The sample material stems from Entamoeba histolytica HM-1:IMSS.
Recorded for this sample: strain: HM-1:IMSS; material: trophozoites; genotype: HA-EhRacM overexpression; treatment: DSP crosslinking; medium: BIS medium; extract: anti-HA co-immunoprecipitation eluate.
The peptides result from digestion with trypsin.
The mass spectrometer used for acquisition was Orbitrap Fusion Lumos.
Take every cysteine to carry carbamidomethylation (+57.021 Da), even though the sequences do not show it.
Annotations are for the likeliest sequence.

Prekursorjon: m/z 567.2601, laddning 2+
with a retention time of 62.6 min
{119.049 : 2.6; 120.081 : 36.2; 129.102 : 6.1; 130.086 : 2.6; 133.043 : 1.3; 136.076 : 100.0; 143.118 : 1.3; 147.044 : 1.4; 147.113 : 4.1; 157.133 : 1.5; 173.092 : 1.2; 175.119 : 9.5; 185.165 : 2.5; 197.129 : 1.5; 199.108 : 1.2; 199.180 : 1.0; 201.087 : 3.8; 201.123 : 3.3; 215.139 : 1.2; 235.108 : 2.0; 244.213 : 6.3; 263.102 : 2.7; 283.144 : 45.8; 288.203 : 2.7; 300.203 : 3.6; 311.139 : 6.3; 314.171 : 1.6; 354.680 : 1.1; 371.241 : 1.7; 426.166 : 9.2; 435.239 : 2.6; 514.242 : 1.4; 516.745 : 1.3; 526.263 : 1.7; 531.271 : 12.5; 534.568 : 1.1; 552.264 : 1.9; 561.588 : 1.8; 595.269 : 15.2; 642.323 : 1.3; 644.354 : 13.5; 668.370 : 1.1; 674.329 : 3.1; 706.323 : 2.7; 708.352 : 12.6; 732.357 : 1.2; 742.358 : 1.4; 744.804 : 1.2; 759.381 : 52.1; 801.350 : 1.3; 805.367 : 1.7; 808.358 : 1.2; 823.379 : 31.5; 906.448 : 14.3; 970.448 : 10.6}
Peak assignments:
  120.081 immonium F
  133.043 immonium C(cam)
  136.076 immonium Y
  175.119 y1
  235.108 internal FD-CO
  263.102 internal FD
  283.144 a2
  288.203 y2
  311.139 b2
  354.680 y5^2
  371.241 y3-CH4SO
  426.166 b3
  435.239 y3
  531.271 y4-CH4SO
  595.269 y4
  644.354 y5-CH4SO
  708.352 y5
  759.381 y6-CH4SO
  805.367 y6-H2O
  823.379 y6
  906.448 y7-CH4SO
  970.448 y7
Peptide matches:
1) YFDICM(+15.99)IR (99%)
Modified residues: oxidation on M6
Formula: C50H76N12O14S2
Residues the ladder does not order: none